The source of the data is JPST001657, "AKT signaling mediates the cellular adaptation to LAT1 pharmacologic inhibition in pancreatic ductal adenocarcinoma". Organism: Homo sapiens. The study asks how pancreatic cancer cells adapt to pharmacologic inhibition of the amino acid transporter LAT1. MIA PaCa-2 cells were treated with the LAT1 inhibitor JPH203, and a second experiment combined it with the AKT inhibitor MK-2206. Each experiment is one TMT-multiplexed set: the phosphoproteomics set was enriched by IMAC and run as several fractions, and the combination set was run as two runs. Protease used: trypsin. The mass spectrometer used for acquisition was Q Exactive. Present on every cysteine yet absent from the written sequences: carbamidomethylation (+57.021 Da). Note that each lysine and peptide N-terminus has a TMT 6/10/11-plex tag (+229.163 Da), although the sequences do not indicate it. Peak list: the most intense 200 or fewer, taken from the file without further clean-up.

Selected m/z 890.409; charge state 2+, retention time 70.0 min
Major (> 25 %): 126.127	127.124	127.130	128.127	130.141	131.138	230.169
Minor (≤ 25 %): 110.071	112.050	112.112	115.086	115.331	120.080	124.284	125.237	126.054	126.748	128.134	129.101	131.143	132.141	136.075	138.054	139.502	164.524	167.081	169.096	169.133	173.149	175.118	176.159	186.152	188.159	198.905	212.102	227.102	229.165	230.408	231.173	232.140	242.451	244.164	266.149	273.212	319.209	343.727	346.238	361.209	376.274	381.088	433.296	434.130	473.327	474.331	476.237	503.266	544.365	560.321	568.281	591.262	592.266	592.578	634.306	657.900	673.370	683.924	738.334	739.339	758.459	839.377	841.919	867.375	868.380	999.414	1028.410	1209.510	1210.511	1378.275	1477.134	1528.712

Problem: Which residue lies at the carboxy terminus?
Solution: K (lysine).

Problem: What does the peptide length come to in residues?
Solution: 10 residues in total.

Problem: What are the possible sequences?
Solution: MDDFECVT[+79.9663]PK
Certainty: near certain
Alternative assignments: nothing close

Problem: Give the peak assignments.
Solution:
376.274 → y1
473.327 → y2
361.209 → b1
476.237 → b2
591.262 → b3
738.334 → b4
867.375 → b5
1209.510 → b8-98
839.377 → a5
120.080 → Imm-F
230.169 → tag ion
126.127 → reporter ion
127.124 → reporter ion
127.130 → reporter ion
128.127 → reporter ion
128.134 → reporter ion
130.141 → reporter ion
131.138 → reporter ion
131.143 → reporter ion
132.141 → reporter ion isotope
231.173 → tag ion isotope
474.331 → y2 isotope
592.266 → b3 isotope

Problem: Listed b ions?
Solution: b1, b2, b3, b4 and b5.